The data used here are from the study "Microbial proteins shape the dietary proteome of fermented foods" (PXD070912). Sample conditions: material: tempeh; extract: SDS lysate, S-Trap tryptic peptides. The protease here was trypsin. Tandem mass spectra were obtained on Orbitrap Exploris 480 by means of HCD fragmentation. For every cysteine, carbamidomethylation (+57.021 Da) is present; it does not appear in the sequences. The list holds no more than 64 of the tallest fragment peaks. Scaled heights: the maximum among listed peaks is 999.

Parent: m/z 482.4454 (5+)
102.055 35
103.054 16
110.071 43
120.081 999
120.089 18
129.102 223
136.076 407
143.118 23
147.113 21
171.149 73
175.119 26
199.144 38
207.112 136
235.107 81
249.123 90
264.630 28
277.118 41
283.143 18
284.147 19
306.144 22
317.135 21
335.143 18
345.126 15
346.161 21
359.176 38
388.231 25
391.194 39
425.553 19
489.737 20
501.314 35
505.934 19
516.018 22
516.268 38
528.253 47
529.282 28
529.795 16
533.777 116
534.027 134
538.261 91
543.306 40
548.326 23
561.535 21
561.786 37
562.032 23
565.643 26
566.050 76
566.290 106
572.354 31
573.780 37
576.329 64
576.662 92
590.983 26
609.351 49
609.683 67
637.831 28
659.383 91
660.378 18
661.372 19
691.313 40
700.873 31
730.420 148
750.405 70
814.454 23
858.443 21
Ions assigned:
m/z 102.06: Imm-E
m/z 110.07: Imm-H
m/z 120.08: Imm-F
m/z 136.08: Imm-Y
m/z 175.12: y1
m/z 249.12: a2
m/z 264.63: y4++
m/z 277.12: b2
m/z 346.16: y5++
m/z 359.18: y9+++
m/z 391.19: y3
m/z 425.55: y11+++
m/z 489.74: y8++
m/z 505.93: y14+++
m/z 528.25: y4
m/z 538.26: y9++
m/z 573.78: y10++
m/z 637.83: y11++
m/z 691.31: y5
Top candidate: FEAPRYEAGIKAPSSIYHSER [almost certain, 99%]
Chemical formula: C108H162N30O33; Mass error: -0.6 ppm; Intensity explained: 48%; Bond coverage: 10 of 20; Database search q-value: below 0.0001; Neutral mass: 2407.191 Da; Order not shown by the fragments: F1-E2, A3-E7, A8-I10, S14-I16, S19-E20